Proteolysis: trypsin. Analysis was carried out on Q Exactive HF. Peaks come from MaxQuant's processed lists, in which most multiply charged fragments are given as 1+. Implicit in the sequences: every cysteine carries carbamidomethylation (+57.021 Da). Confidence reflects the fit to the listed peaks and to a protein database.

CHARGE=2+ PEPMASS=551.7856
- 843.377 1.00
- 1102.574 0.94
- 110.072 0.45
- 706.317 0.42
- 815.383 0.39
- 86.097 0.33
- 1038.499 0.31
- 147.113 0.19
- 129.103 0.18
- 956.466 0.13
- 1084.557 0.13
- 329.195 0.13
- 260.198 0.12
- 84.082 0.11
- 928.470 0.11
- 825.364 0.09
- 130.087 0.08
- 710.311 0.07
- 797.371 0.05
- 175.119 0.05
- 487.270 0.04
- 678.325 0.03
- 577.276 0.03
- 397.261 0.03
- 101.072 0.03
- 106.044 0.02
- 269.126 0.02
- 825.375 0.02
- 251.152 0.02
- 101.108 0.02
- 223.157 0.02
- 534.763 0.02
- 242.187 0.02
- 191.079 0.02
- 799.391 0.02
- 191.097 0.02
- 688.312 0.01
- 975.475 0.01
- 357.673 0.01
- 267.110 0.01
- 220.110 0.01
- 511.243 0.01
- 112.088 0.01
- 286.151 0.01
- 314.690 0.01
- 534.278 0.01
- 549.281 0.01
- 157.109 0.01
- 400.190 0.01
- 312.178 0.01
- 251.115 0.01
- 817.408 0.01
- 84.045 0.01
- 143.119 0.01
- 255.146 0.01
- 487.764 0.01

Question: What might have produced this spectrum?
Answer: ERQYEHIK (99%)

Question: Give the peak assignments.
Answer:
- 147.113: y1
- 260.198: y2
- 397.261: y3
- 487.270: y7^2+
- 286.151: b2
- 577.276: b4
- 706.317: b5
- 843.377: b6
- 956.466: b7
- 129.103: y1-H2O
- 130.087: y1-NH3
- 242.187: y2-H2O
- 269.126: b2-NH3
- 688.312: b5-H2O
- 825.364: b6-H2O
- 549.281: a4
- 678.325: a5
- 815.383: a6
- 928.470: a7
- 1102.574: prec
- 223.157: int HI-CO
- 251.152: int HI
- 267.110: int EH
- 84.045: immonium E-H2O
- 84.082: immonium K-NH3
- 86.097: immonium L/I
- 101.072: immonium Q
- 101.108: immonium K
- 110.072: immonium H
- 112.088: immonium R-NH3

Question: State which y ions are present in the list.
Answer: y1, y2, y3 and y7.

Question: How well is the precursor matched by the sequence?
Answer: The theoretical m/z is 551.7856, which gives an error of -0.1 ppm.

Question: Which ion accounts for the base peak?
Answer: That's b6 at m/z 843.377, in other words the first 6 residues (ERQYEH), charge 1+.

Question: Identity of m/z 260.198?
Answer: The ion y2 gives the peak at m/z 260.198; it corresponds to the last 2 residues (IK), charge 1+.